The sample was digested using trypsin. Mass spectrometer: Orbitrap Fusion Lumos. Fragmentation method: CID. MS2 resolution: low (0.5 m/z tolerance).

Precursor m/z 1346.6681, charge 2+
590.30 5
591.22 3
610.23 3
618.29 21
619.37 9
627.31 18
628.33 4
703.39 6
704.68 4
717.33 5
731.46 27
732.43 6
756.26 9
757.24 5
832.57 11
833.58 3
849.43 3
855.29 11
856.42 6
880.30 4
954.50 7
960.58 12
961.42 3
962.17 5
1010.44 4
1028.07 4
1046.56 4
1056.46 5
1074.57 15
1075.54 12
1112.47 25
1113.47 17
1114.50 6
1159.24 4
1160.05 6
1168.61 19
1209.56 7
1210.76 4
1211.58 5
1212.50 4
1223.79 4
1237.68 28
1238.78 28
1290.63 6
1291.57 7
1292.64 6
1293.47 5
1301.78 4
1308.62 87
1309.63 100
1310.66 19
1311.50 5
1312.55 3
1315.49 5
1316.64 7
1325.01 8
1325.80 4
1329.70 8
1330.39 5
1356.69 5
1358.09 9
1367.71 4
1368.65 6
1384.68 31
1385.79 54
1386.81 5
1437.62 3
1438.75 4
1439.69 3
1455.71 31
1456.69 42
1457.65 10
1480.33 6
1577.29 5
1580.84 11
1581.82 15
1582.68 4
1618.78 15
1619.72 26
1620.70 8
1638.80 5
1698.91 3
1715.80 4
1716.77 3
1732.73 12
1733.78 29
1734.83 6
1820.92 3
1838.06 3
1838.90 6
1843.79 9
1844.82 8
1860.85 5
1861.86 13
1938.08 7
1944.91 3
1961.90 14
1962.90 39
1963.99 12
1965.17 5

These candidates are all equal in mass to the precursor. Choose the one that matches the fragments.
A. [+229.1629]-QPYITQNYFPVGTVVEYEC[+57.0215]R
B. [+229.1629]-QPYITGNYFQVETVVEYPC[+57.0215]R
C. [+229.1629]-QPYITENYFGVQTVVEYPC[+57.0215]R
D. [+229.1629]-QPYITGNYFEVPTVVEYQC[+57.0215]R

A, which is [+229.1629]-QPYITQNYFPVGTVVEYEC[+57.0215]R. The counts of b and y ions that match are 21 for A, 5 for B, 9 for C and 8 for D.

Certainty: very high, 99%
Fragment assignments:
* 590.30 = a3+
* 610.23 = y4-NH3+
* 618.29 = b3+
* 619.37 = b3+ isotope
* 627.31 = y4+
* 628.33 = y4+ isotope
* 703.39 = a4+
* 731.46 = b4+
* 732.43 = b4+ isotope
* 756.26 = y5+
* 757.24 = y5+ isotope
* 832.57 = b5+
* 833.58 = b5+ isotope
* 855.29 = y6+
* 856.42 = y6+ isotope
* 954.50 = y7+
* 960.58 = b6+
* 961.42 = b6+ isotope
* 1046.56 = a7+
* 1074.57 = b7+
* 1075.54 = b7+ isotope
* 1112.47 = y9+
* 1113.47 = y9+ isotope
* 1209.56 = a8+
* 1211.58 = y10+
* 1212.50 = y10+ isotope
* 1237.68 = b8+
* 1290.63 = y11-H2O+
* 1291.57 = y11-NH3+
* 1292.64 = y11-NH3+ isotope
* 1308.62 = y11+
* 1356.69 = a9+
* 1367.71 = b9-NH3+
* 1384.68 = b9+
* 1437.62 = y12-H2O+
* 1438.75 = y12-NH3+
* 1439.69 = y12-NH3+ isotope
* 1455.71 = y12+
* 1580.84 = b11+
* 1618.78 = y13+
* 1715.80 = y14-NH3+
* 1716.77 = y14-NH3+ isotope
* 1732.73 = y14+
* 1820.92 = b14-NH3+
* 1838.06 = b14+
* 1843.79 = y15-NH3+
* 1844.82 = y15-NH3+ isotope
* 1860.85 = y15+
* 1944.91 = y16-NH3+
* 1961.90 = y16+